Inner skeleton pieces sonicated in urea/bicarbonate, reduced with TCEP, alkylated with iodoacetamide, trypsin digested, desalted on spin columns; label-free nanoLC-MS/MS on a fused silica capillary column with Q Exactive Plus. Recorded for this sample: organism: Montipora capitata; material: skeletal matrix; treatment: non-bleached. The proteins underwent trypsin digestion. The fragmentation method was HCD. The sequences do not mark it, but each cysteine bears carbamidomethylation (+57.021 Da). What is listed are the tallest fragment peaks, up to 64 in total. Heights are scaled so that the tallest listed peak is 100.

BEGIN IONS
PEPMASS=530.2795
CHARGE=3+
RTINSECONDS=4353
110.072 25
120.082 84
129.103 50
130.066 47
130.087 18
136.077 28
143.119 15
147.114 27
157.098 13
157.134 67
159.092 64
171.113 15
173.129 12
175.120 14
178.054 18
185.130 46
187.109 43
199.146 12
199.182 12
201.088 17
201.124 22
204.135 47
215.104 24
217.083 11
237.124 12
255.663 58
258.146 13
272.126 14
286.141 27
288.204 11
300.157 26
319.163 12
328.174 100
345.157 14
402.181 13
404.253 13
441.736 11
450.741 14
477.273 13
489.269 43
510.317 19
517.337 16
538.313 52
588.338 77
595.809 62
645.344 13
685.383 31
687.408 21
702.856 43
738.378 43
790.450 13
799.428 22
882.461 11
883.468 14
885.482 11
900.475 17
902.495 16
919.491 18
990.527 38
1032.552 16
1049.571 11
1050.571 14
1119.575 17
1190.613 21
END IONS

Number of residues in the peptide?
It contains 14 residues.

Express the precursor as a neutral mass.
The calculation (m/z − 1.00728) × 3 returns 1587.817 Da.

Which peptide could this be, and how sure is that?
LADVAEAESWLKEK
Est. probability: 99%

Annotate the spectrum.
{"129.10": "y1-H2O", "130.09": "y1-NH3", "147.11": "y1", "157.13": "a2", "159.09": "imm(W)", "185.13": "b2", "258.15": "y2-H2O", "272.13": "int(AEA)", "286.14": "int(ADV)", "300.16": "b3", "404.25": "y3", "517.34": "y4", "595.81": "y10++", "645.34": "y11++", "702.86": "y12++", "738.38": "y13++", "790.45": "y6", "919.49": "y7", "990.53": "y8", "1119.58": "y9", "1190.61": "y10"}

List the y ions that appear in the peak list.
y1, y3, y4, y6, y7, y8, y9, y10, y11, y12 and y13.

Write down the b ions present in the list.
b2 and b3.

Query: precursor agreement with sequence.
The calculated m/z equals 530.2788; accordingly, the error equals +1.4 ppm.